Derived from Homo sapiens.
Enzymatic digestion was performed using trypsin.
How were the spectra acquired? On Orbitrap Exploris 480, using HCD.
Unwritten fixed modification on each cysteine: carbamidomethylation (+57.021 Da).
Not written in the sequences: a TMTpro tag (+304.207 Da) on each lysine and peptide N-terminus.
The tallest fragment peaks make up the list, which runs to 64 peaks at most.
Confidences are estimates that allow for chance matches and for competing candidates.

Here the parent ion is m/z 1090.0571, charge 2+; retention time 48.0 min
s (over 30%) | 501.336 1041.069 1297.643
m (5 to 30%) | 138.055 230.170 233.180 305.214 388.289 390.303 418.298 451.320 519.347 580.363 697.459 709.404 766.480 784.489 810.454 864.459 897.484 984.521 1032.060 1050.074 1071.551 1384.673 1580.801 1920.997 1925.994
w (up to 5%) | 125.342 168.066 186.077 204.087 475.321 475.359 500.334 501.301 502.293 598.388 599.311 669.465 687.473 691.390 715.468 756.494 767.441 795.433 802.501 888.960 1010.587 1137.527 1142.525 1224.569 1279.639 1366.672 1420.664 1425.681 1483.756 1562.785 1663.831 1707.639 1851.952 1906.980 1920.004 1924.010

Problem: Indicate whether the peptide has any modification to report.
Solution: Yes: phosphorylation on T2.

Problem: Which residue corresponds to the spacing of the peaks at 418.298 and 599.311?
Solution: That is a gap of 181.013, so it matches threonine (T) with phosphorylation (residue mass 181.014).

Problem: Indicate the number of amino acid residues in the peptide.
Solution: Its length is 14 residues.

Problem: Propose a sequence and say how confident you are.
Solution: LT(ph)PVSPESSSTEEK [99%]

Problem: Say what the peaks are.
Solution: 305.214 = intact tag | 390.303 = a1 | 418.298 = b1 | 451.320 = y1 | 501.336 = b2-98 | 580.363 = y2 | 598.388 = b3-98 | 599.311 = b2 | 691.390 = y3-18 | 697.459 = b4-98 | 709.404 = y3 | 767.441 = a4 | 784.489 = b5-98 | 795.433 = b4 | 810.454 = y4 | 864.459 = b5-18 | 897.484 = y5 | 984.521 = y6 | 1010.587 = b7-98 | 1041.069 = precursor-98^2 | 1071.551 = y7 | 1279.639 = y9-18 | 1297.643 = y9 | 1366.672 = y10-18 | 1384.673 = y10 | 1483.756 = y11 | 1562.785 = y12-18 | 1580.801 = y12 | 1663.831 = y13-98

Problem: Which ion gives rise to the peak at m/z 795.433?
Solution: At m/z 795.433: b4, corresponding to the first 4 residues (LTPV), charge 1+.